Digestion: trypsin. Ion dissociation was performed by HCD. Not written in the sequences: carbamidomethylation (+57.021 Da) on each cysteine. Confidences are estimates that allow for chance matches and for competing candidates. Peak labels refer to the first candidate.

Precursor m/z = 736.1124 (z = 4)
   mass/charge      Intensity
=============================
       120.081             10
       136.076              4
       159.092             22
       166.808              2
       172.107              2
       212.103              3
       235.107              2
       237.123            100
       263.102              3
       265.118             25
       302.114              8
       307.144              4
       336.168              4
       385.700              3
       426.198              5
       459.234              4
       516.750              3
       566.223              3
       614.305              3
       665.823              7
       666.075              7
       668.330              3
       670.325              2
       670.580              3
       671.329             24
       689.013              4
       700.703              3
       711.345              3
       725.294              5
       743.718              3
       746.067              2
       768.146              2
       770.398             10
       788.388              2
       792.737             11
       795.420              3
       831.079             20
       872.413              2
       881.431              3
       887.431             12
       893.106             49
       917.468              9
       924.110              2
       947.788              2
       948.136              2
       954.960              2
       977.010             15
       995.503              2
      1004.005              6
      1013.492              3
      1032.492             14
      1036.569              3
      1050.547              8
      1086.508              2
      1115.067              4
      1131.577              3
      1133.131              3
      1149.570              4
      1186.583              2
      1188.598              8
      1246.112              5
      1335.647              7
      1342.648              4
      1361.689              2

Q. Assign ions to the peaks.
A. 307.14 [y2], 614.31 [y5], 671.33 [y6], 336.17 [y6++], 770.40 [y7], 385.70 [y7++], 917.47 [y8], 459.23 [y8++], 1032.49 [y9], 516.75 [y9++], 1342.65 [y12], 977.01 [y17++], 1050.55 [y18++], 700.70 [y18+++], 1115.07 [y19++], 743.72 [y19+++], 1188.60 [y20++], 792.74 [y20+++], 1246.11 [y21++], 831.08 [y21+++], 893.11 [y22+++], 265.12 [b2], 566.22 [b4], 1086.51 [b17++], 237.12 [a2], 212.10 [internal-PN], 235.11 [internal-DF-CO], 263.10 [internal-DF], 302.11 [internal-WD], 426.20 [internal-PNVD], 120.08 [imm. F], 136.08 [imm. Y], 159.09 [imm. W]

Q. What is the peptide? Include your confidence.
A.
  TYWDFEFPRPFLPNVDFVGGLHCK - 90%

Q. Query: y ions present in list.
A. y2, y5, y6, y7, y8, y9, y12, y17, y18, y19, y20, y21 and y22.

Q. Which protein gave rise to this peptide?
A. UDP-glucuronosyltransferase 2B15 (UGT2B15, P54855), residues 261 to 284; number of other genes with the same peptide: 1.

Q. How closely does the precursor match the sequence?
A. Against the calculated m/z of 736.1087, the error is +5.0 ppm.

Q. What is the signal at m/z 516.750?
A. m/z 516.750 represents y9++, namely the last 9 residues (DFVGGLHCK), charge 2+.